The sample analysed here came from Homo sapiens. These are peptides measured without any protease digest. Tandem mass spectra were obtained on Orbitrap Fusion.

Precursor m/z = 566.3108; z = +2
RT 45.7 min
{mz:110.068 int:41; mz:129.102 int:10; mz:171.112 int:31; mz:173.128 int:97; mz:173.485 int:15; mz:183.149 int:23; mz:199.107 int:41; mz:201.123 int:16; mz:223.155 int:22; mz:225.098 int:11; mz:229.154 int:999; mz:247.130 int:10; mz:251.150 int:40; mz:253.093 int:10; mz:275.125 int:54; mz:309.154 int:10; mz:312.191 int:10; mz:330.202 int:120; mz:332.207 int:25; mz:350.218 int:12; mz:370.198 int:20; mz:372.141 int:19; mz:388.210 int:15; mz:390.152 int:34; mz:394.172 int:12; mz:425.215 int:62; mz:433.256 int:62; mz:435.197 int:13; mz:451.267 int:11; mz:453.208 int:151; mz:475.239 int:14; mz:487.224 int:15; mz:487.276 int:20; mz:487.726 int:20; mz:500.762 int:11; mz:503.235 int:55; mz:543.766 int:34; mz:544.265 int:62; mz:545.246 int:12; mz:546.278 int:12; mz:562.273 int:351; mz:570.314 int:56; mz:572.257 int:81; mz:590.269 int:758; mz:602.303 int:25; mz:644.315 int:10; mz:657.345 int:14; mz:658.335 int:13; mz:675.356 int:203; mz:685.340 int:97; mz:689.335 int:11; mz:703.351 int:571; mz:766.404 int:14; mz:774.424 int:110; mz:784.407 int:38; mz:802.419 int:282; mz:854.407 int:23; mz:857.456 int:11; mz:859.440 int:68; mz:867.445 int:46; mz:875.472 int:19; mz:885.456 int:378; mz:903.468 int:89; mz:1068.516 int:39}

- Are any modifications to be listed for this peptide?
  No, nothing to report.

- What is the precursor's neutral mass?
  By the relation M = (m/z − 1.00728) × 2, M is 1130.607 Da.

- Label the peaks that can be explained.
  {"internal TP-CO": 171.112, "a2": 173.128, "internal TP": 199.107, "b2": 201.123, "internal HI-CO": 223.155, "internal DH-CO": 225.098, "y2": 229.154, "internal HH-CO": 247.130, "internal HI": 251.150, "internal DH": 253.093, "internal HH": 275.125, "y3-H2O": 312.191, "y3": 330.202, "internal HIV": 350.218, "internal HHI": 388.210, "internal DHH": 390.152, "a4": 425.215, "b4-H2O": 435.197, "internal HIVT": 451.267, "b4": 453.208, "internal HHIV": 487.276, "b9^2+": 500.762, "internal LDHH": 503.235, "a5": 562.273, "b5-H2O": 572.257, "b5": 590.269, "a6": 675.356, "b6-H2O": 685.340, "b6": 703.351, "a7": 774.424, "b7-H2O": 784.407, "b7": 802.419, "a8": 875.472, "b8-H2O": 885.456, "b8": 903.468}

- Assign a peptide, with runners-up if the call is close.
  SLDHHIVTPL
Reliability: 0.99